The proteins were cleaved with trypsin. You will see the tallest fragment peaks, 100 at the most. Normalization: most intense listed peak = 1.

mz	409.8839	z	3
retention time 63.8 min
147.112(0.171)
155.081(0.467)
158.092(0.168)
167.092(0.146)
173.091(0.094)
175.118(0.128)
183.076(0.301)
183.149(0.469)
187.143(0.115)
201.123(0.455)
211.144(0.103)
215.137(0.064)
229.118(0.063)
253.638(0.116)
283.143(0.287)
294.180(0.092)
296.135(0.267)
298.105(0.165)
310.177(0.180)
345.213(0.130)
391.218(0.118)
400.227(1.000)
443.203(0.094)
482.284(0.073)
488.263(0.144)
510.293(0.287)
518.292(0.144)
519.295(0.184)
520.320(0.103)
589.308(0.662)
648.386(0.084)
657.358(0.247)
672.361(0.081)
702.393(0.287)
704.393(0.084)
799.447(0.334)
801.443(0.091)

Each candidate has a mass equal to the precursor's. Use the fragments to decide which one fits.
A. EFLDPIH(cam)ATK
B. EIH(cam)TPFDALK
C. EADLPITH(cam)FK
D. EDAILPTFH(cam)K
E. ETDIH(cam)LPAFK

C, sequence EADLPITH(cam)FK.

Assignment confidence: 0.90
Ions assigned: {"y6++": 400.23, "y4+": 589.31, "LP-CO internal": 183.15, "DL-CO internal": 201.12, "y6+": 799.45, "b2-H2O+": 183.08, "y5+": 702.39, "TH(cam) internal": 296.14, "y1+": 147.11, "b3-H2O+": 298.11, "y3+": 488.26, "y6-H2O++": 391.22, "IT-CO internal": 187.14, "LP internal": 211.14, "a2+": 173.09, "TH(cam)F internal": 443.20, "y2+": 294.18, "IT internal": 215.14, "DL internal": 229.12}